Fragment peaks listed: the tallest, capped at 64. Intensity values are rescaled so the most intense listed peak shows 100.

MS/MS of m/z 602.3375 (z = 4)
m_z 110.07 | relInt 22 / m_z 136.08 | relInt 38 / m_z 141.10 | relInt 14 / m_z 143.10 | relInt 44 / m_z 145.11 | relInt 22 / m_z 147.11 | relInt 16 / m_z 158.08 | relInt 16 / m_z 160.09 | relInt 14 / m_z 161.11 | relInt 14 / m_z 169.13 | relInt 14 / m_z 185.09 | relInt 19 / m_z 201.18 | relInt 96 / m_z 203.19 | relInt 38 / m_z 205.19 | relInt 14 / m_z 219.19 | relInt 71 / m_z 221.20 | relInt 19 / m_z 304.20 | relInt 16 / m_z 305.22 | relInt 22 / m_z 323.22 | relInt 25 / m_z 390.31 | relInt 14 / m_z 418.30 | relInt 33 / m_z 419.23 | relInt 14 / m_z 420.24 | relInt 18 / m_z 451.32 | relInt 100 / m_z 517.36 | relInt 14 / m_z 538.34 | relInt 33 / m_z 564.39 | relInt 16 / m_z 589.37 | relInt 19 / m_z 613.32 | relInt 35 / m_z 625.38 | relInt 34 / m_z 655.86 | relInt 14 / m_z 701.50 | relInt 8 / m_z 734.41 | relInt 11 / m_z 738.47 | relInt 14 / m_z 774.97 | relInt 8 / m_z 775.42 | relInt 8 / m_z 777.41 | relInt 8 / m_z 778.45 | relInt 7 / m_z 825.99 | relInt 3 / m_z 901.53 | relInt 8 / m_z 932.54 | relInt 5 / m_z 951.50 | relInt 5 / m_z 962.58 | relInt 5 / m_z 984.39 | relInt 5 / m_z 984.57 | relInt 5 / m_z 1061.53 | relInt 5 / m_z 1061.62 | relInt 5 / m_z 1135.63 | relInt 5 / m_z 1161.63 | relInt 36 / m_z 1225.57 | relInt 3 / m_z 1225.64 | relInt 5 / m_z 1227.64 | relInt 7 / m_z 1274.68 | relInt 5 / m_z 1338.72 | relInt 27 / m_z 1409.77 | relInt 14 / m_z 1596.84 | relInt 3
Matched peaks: 451.32 is y_1 +K(+304.21); 538.34 is y_2 +S; 625.38 is y_3 +S; 738.47 is y_4 +L; 778.45 is y_12++; 1225.64 is b_7; 613.32 is b_7++; 1338.72 is b_8 +I; 1409.77 is b_9 +A; 1161.63 is b_7-CH4SO; 775.42 is b_11-H2O++; 305.22 is intact tag
Match: (+304.21)-FRQDLM(+15.99)NIAGTTLSSK(+304.21) (99%)
PTMs: an iTRAQ 8-plex tag on the N-terminus, oxidation on M6 and an iTRAQ 8-plex tag on K16; Formula: C90[13C]14H176N28[15N]2O32S; Monoisotopic mass: 2405.3198 Da; Mass error: +0.5 ppm; Explained intensity: 31%; Backbone bonds with an ion: 8 of 15; Species: Homo sapiens; Measured neutral mass: 2405.321 Da; Order taken from the database: F1-D4, L5-N7, G10-T12

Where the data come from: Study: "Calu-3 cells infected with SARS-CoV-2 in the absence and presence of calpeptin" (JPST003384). organism=Homo sapiens. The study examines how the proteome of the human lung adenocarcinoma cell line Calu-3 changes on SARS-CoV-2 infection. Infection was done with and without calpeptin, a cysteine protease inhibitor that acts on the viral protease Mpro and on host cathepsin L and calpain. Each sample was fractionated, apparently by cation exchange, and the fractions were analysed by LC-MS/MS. Digestion of the proteins employed trypsin. The measurements were made on TripleTOF 5600.